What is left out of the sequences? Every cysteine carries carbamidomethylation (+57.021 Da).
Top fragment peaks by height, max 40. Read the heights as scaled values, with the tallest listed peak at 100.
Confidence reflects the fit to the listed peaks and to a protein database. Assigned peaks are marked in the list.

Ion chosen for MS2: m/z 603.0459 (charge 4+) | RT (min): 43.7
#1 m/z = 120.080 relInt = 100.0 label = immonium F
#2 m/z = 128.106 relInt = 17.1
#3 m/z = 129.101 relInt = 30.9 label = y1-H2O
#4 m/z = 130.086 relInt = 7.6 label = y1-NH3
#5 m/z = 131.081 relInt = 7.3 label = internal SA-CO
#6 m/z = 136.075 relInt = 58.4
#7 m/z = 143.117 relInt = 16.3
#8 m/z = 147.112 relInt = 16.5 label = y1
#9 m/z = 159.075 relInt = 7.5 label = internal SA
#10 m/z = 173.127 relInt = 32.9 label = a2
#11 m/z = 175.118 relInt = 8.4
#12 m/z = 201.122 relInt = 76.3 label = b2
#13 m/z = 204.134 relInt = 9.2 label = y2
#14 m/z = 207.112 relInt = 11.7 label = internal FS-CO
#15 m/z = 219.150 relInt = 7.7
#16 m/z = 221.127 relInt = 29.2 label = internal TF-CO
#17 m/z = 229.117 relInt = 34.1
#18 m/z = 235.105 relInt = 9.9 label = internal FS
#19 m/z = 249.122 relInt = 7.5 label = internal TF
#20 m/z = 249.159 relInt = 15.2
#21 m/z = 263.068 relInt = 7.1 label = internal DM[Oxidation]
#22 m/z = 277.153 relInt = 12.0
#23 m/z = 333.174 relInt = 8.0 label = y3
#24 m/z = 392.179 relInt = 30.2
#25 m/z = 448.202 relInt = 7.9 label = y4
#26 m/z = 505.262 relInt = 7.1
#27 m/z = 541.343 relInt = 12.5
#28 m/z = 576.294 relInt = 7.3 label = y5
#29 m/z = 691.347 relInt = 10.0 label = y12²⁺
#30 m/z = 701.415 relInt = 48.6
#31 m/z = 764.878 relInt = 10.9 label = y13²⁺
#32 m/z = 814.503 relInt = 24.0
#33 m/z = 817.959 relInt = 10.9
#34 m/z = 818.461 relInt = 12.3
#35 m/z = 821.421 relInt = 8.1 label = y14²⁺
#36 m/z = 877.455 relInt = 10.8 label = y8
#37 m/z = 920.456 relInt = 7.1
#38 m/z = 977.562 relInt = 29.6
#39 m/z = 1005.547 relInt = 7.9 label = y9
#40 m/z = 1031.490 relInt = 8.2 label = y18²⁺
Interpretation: VTFSADM[Oxidation]LFNFDKSTLKDEGK
Probability: 99%
Alternatives: -
Modifications: oxidation on M7
Molecular formula: C107H165N25O36S
Calculated monoisotopic mass: 2408.1570 Da
Mass error: -1.0 ppm
Share of listed intensity explained: 55%
Cleavages seen: 12 of 20
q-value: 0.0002
Precursor neutral mass: 2408.154 Da
Order taken from the database: V1-T2, S4-M7, N10-D12, S14-L16
Probably mixed in: DIYLVGVDALK (2+), giving b2 (229.12) | b3 (392.18) | b4 (505.26) | y7 (701.42) | y8 (814.50) | y9 (977.56)

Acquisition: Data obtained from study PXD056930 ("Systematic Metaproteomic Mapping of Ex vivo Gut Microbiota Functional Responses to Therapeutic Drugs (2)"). Conditions of this sample: organism: human gut metagenome; material: feces (ex vivo cultured gut microbiota). The protease used was trypsin. The measurements used Orbitrap Exploris 480 as the mass spectrometer and HCD for fragmentation.